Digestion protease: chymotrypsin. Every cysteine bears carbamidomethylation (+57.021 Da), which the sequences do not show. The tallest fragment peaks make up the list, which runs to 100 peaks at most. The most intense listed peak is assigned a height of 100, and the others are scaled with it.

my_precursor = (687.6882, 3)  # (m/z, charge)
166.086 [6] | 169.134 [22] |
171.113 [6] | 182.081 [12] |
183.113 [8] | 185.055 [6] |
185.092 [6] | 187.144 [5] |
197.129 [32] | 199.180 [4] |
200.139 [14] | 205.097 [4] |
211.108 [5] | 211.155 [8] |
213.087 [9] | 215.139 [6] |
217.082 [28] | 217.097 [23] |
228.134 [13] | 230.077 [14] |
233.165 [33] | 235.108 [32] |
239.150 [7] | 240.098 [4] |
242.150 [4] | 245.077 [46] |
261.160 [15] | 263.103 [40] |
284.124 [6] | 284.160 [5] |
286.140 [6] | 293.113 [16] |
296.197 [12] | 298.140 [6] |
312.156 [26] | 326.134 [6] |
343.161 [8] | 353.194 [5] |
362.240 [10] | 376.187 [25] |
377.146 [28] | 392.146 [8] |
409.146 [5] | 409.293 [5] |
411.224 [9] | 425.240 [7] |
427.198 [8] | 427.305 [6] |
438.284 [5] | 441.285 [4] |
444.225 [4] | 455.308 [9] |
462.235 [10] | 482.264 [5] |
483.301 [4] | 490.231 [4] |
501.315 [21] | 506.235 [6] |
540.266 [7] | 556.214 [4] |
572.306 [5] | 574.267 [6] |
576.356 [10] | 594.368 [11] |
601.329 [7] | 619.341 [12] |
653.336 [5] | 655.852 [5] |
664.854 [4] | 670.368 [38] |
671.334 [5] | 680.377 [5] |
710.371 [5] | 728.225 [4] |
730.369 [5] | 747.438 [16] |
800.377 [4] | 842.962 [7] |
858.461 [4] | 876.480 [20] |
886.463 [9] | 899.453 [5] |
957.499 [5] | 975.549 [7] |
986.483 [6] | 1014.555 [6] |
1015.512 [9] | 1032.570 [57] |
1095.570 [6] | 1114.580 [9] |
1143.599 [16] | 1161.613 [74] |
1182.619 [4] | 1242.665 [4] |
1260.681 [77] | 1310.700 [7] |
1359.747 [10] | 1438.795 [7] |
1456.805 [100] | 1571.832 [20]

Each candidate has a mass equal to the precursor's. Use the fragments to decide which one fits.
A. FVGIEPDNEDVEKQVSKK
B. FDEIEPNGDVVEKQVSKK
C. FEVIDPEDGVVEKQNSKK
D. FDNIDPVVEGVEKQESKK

Answer: D, FDNIDPVVEGVEKQESKK. Match counts for b and y ions: 2 for A, 4 for B, 3 for C and 17 for D.

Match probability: 0.99
Annotated peaks: 169.13 -> internal PV-CO, 185.09 -> internal DP-CO, 197.13 -> internal PV, 200.14 -> internal NI-CO, 213.09 -> internal DP, 217.08 -> internal ES, 228.13 -> internal NI, 230.08 -> internal DN, 235.11 -> a2, 263.10 -> b2, 286.14 -> internal VEG, 296.20 -> internal PVV, 312.16 -> internal DPV, 343.16 -> internal DNI, 362.24 -> y3, 377.15 -> b3, 411.22 -> internal DPVV, 425.24 -> internal IDPV, 462.24 -> a4, 482.26 -> internal PVVEG, 490.23 -> b4, 572.31 -> y10-H2O++, 601.33 -> y5-H2O, 619.34 -> y5, 680.38 -> y12++, 747.44 -> y6, 842.96 -> y15++, 858.46 -> y7-H2O, 876.48 -> y7, 957.50 -> y17++, 975.55 -> y8, 1014.56 -> y9-H2O, 1032.57 -> y9, 1143.60 -> y10-H2O, 1161.61 -> y10, 1242.67 -> y11-H2O, 1260.68 -> y11, 1359.75 -> y12, 1438.80 -> y13-H2O, 1456.81 -> y13, 1571.83 -> y14